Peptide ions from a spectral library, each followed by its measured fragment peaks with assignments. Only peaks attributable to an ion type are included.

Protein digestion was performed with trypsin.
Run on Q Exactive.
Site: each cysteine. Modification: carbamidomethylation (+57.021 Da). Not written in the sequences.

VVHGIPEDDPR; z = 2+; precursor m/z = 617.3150
	mz = 506.31 | intensity = 5 | assignment = b5
	mz = 478.32 | intensity = 4 | assignment = a5
	mz = 393.22 | intensity = 16 | assignment = b4
	mz = 336.20 | intensity = 13 | assignment = b3
	mz = 308.17 | intensity = 14 | assignment = internal HGI
	mz = 272.17 | intensity = 100 | assignment = y2
	mz = 195.09 | intensity = 7 | assignment = internal HG
	mz = 175.12 | intensity = 14 | assignment = y1
Certainty: 99%

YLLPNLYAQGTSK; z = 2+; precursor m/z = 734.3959
	mz = 1191.65 | intensity = 12 | assignment = y11
	mz = 1078.55 | intensity = 54 | assignment = y10
	mz = 1061.55 | intensity = 3 | assignment = y10-NH3
	mz = 1060.54 | intensity = 3 | assignment = y10-H2O
	mz = 981.50 | intensity = 11 | assignment = y9
	mz = 867.47 | intensity = 16 | assignment = y8
	mz = 754.37 | intensity = 25 | assignment = y7
	mz = 687.35 | intensity = 3 | assignment = internal PNLYAQ
	mz = 596.32 | intensity = 3 | assignment = y11(2+)
	mz = 591.31 | intensity = 29 | assignment = y6
	mz = 540.28 | intensity = 10 | assignment = y10(2+)+i
	mz = 539.78 | intensity = 9 | assignment = y10(2+)
	mz = 520.28 | intensity = 13 | assignment = y5
	mz = 503.25 | intensity = 9 | assignment = y5-NH3
	mz = 502.27 | intensity = 3 | assignment = y5-H2O
	mz = 488.25 | intensity = 4 | assignment = internal PNLY
	mz = 392.22 | intensity = 13 | assignment = y4
	mz = 390.24 | intensity = 3 | assignment = b3
	mz = 325.19 | intensity = 23 | assignment = internal LPN
	mz = 277.16 | intensity = 81 | assignment = b2
	mz = 249.16 | intensity = 100 | assignment = a2
	mz = 234.15 | intensity = 5 | assignment = y2
	mz = 212.10 | intensity = 28 | assignment = internal PN
	mz = 159.08 | intensity = 3 | assignment = internal GT
Certainty: 99%

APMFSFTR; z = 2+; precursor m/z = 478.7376
	mz = 788.38 | intensity = 30 | assignment = y6
	mz = 657.34 | intensity = 52 | assignment = y5
	mz = 510.27 | intensity = 22 | assignment = y4
	mz = 443.22 | intensity = 12 | assignment = y7(2+)
	mz = 229.10 | intensity = 27 | assignment = internal PM
	mz = 201.11 | intensity = 26 | assignment = internal PM-CO
	mz = 175.12 | intensity = 26 | assignment = y1
	mz = 169.10 | intensity = 39 | assignment = b2
	mz = 141.10 | intensity = 44 | assignment = a2
	mz = 120.08 | intensity = 28 | assignment = imm F
	mz = 104.05 | intensity = 13 | assignment = imm M
	mz = 70.07 | intensity = 100 | assignment = imm P
Certainty: 99%